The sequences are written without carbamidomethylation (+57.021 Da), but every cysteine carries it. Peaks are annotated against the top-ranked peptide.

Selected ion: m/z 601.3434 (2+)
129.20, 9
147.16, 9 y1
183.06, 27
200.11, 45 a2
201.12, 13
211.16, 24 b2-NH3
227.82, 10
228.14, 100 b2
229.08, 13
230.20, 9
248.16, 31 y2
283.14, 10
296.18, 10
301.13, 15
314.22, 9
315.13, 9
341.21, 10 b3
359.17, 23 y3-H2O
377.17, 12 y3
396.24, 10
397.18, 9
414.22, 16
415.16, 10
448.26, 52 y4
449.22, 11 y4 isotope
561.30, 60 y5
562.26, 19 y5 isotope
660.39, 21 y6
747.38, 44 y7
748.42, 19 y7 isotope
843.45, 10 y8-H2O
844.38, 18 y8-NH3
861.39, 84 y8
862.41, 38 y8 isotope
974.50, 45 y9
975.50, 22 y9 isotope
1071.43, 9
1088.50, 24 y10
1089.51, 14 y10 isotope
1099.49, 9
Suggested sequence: ININSVLAETK
Certainty: 99%
PTMs: none | Chemical formula: C52H92N14O18 | Bonds covered: 10 of 10 | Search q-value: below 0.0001 | Source protein: DNA-directed RNA polymerase subunit beta' (rpoC2, Q110H3) | Protein's organism: Trichodesmium erythraeum | Precursor neutral mass: 1200.672 Da

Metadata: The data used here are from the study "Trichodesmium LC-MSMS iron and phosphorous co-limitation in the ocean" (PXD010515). Species: Trichodesmium erythraeum IMS101. Sample conditions: strain: IMS101. Proteins were digested with trypsin. Instrument = Orbitrap Fusion. Expect fragment mass errors of up to 0.5 m/z.